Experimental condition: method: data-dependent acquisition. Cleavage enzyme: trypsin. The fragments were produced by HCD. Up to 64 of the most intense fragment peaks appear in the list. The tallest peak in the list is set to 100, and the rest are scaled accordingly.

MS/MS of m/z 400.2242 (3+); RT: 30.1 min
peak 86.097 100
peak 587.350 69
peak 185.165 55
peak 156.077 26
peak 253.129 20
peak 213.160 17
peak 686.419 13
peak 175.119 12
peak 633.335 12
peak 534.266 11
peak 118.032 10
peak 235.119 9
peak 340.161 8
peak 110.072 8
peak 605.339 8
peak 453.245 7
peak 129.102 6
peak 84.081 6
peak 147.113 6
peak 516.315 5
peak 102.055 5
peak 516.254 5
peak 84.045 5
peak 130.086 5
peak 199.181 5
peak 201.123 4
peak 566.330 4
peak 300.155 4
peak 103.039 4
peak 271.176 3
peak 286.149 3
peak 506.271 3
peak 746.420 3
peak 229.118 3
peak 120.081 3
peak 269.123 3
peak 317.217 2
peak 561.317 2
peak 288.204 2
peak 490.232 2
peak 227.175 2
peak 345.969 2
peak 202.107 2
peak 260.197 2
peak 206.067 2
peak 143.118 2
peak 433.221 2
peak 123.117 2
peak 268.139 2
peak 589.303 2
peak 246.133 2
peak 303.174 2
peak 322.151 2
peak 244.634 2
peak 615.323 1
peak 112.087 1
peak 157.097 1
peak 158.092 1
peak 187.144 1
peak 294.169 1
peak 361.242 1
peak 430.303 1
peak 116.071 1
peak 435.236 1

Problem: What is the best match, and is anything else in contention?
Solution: ERFTVLISPH
ID confidence: secure, 99%

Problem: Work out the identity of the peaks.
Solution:
156.077: y1 +H
253.129: y2 +P
340.161: y3 +S
453.245: y4 +I
566.330: y5 +L
286.149: b2 +ER
433.221: b3 +F
534.266: b4 +T
633.335: b5 +V
746.420: b6 +L
235.119: y2-18
322.151: y3-18
435.236: y4-18
268.139: b2-18
269.123: b2-17
516.254: b4-18
615.323: b5-18
102.055: a1
506.271: a4
605.339: a5
185.165: internal VL-28
199.181: internal LI-28
201.123: internal TV
213.160: internal VL
227.175: internal LI
84.045: immonium E-18
86.097: immonium L/I
110.072: immonium H
112.087: immonium R-17
120.081: immonium F

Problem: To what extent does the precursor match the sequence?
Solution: Compared with the calculated m/z (400.2241), the error amounts to +0.1 ppm.